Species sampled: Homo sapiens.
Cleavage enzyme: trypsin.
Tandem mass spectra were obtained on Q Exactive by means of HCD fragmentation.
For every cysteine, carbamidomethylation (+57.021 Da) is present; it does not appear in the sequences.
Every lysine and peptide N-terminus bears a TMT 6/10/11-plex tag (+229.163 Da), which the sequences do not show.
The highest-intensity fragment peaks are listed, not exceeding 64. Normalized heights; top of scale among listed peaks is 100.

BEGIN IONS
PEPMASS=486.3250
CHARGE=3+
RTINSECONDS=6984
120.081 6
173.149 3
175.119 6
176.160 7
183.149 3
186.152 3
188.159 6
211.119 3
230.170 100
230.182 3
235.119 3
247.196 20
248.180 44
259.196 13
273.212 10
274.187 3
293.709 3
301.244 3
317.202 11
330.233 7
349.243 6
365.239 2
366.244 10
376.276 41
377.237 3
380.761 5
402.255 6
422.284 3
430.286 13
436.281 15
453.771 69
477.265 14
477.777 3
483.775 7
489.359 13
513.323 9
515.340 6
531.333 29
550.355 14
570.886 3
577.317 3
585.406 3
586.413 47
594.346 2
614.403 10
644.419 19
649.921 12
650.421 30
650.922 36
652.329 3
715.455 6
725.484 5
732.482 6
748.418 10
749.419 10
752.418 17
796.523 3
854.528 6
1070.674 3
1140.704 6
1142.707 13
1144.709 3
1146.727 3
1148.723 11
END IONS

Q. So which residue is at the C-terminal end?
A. Lysine, symbol K.

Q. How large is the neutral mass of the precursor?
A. 1455.953 Da, found by subtracting 1.00728 from the m/z and multiplying the difference by 3.

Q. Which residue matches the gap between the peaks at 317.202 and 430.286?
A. The two peaks differ by 113.084; this matches leucine or isoleucine (L/I), residue mass 113.084.

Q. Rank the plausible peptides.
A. SLTLARPLK (99%)

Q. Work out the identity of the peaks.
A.
cleaved tag	230.170
y3	586.413
y1	376.276
b3	531.333
b4	644.419
b6^2	436.281
b2	430.286
y2	489.359
b1	317.202
b3-H2O	513.323
b5	715.455
b6-NH3	854.528
y4-NH3	725.484
y8^2	570.886
y5-NH3	796.523
y3^2	293.709